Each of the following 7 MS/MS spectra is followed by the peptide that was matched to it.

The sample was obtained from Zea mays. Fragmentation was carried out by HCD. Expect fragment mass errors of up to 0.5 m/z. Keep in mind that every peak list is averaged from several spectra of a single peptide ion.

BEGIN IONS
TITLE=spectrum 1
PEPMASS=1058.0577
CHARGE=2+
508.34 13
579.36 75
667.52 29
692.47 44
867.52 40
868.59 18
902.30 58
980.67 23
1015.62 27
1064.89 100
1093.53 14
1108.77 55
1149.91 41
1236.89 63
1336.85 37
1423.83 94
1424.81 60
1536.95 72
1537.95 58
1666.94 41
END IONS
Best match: VNVHELSVEQLTVSEYLR 0.90
Intensity explained: 69%
Peaks accounted for:
  579.36 b5
  667.52 y5
  692.47 b6
  867.52 y7
  868.59 y7 iso1
  902.30 y15++
  980.67 y8
  1108.77 y9
  1336.85 y11
  1423.83 y12
  1424.81 y12 iso1
  1536.95 y13
  1537.95 y13 iso1

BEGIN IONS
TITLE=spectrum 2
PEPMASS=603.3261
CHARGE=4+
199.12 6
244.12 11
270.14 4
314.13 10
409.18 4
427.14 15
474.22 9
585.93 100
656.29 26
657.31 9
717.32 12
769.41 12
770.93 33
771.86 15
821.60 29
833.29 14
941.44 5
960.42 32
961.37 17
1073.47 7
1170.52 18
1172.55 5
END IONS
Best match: TKIPSEITAALDPIKDNEEAVR 0.90
Intensity explained: 79%
Peaks accounted for:
  474.22 y4
  585.93 y16+++ or y10++
  656.29 b6
  657.31 b6 iso1
  717.32 y6
  769.41 b7
  770.93 y14++
  821.60 y15++
  941.44 b9
  960.42 y8
  961.37 y8 iso1
  1073.47 y9
  1170.52 y10

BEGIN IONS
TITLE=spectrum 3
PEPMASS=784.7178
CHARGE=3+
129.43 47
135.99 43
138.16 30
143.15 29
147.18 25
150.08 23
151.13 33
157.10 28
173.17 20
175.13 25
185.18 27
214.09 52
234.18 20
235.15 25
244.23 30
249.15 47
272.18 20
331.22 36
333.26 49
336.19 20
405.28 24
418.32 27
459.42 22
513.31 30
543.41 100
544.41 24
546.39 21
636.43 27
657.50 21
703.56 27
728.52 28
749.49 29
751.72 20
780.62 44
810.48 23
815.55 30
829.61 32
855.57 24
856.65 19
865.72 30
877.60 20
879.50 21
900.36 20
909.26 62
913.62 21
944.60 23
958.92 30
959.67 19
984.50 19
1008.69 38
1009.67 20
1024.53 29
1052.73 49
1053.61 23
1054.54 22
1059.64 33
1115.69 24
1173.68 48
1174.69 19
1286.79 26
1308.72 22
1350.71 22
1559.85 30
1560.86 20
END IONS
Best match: TM[Oxidation]SSLSGIGSELNDESGKPIWK 0.99
Intensity explained: 40%
Peaks accounted for:
  147.18 y1
  249.15 b2
  272.18 y4++
  333.26 y2
  336.19 b3
  405.28 b4-H2O
  543.41 y4
  544.41 y4 iso1
  728.52 y6
  780.62 y14++
  815.55 y7
  865.72 y16++
  909.26 y17++
  944.60 y8
  1052.73 y20++
  1059.64 y9
  1173.68 y10
  1174.69 y10 iso1
  1286.79 y11
  1559.85 y14
  1560.86 y14 iso1

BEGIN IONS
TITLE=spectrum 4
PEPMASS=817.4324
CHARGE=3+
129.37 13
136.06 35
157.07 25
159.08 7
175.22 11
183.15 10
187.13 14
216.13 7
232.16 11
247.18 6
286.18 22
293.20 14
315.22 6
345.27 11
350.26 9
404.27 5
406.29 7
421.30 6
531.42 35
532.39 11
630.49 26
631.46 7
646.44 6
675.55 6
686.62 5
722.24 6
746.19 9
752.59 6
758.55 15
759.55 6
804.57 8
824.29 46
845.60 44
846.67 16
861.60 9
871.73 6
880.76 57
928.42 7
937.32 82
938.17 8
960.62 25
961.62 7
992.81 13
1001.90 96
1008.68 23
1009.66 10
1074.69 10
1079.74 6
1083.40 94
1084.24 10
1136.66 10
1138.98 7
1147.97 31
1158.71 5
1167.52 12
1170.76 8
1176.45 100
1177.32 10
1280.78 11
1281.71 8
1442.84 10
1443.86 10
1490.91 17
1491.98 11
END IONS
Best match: VGEYELLRPIGSGAYSQVWLGR 0.99
Intensity explained: 84%
Peaks accounted for:
  136.06 imm(Y)
  157.07 b2
  159.08 imm(W)
  175.22 y1
  232.16 y2
  286.18 b3
  345.27 y3
  421.30 a4
  531.42 y4
  532.39 y4 iso1
  630.49 y5
  631.46 y5 iso1
  686.62 b13++
  722.24 b14++
  746.19 y14++
  758.55 y6
  759.55 y6 iso1
  804.57 b7
  824.29 y15++
  845.60 y7
  846.67 y7 iso1
  871.73 y16-H2O++
  880.76 y16++
  937.32 y17++
  960.62 b8 or b18++
  992.81 y18-H2O++
  1001.90 y18++
  1008.68 y8
  1009.66 y8 iso1
  1079.74 y9
  1083.40 y19++
  1136.66 y10
  1147.97 y20++
  1170.76 b10
  1176.45 y21++
  1280.78 y12
  1281.71 y12 iso1
  1442.84 b14
  1443.86 b14 iso1
  1490.91 y14
  1491.98 y14 iso1

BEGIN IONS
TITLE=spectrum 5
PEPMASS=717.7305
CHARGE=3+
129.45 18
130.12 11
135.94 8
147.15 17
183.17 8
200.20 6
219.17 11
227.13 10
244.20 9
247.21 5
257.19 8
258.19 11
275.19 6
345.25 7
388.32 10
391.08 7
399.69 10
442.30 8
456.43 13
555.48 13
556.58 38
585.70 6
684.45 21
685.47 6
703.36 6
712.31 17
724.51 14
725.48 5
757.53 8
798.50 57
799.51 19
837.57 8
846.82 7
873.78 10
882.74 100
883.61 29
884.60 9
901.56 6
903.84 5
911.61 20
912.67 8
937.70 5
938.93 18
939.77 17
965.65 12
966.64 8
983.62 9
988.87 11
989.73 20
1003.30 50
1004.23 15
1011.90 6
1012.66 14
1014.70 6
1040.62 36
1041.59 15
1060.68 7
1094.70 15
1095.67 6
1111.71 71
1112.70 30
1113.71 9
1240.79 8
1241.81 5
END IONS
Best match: SRTPLENLEPILREDIQK 0.99
Intensity explained: 67%
Peaks accounted for:
  130.12 y1-NH3
  147.15 y1
  227.13 b2-NH3
  244.20 b2
  257.19 y2-H2O
  258.19 y2-NH3
  275.19 y2
  345.25 b3
  388.32 y3
  399.69 b7++
  442.30 b4
  456.43 b8++
  555.48 b5
  556.58 y9++
  684.45 b6
  685.47 b6 iso1
  798.50 b7
  799.51 b7 iso1
  873.78 b15-H2O++
  882.74 b15++
  901.56 y7
  911.61 b8
  912.67 b8 iso1
  1003.30 b17++
  1014.70 y8
  1040.62 b9
  1041.59 b9 iso1
  1094.70 y9-NH3
  1095.67 y9-NH3 iso1
  1111.71 y9
  1112.70 y9 iso1
  1240.79 y10
  1241.81 y10 iso1

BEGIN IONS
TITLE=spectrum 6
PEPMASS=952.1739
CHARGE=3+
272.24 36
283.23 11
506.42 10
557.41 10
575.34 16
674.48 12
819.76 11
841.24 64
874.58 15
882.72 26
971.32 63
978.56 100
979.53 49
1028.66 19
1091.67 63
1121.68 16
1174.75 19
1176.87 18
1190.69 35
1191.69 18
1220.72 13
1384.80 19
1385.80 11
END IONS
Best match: TPAPHALLLPYPAQGHVIPFMELADR 0.90
Intensity explained: 83%
Peaks accounted for:
  272.24 y2-H2O
  506.42 b10++
  557.41 b6-H2O
  575.34 b6
  841.24 y15++
  882.72 b17++
  971.32 y17++
  978.56 y8
  979.53 y8 iso1
  1091.67 y9
  1174.75 b11
  1190.69 y10
  1191.69 y10 iso1
  1384.80 y12
  1385.80 y12 iso1

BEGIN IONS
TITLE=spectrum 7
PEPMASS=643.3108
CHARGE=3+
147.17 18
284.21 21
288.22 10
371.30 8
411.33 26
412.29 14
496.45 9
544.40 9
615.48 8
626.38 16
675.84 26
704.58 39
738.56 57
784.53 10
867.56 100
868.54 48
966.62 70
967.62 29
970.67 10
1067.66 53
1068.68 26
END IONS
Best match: TSSMNGPDATVELDVHVR 0.90
Intensity explained: 78%
Peaks accounted for:
  411.33 y3
  675.84 y12++
  704.58 y13++
  738.56 y6
  867.56 y7
  868.54 y7 iso1
  966.62 y8
  967.62 y8 iso1
  1067.66 y9
  1068.68 y9 iso1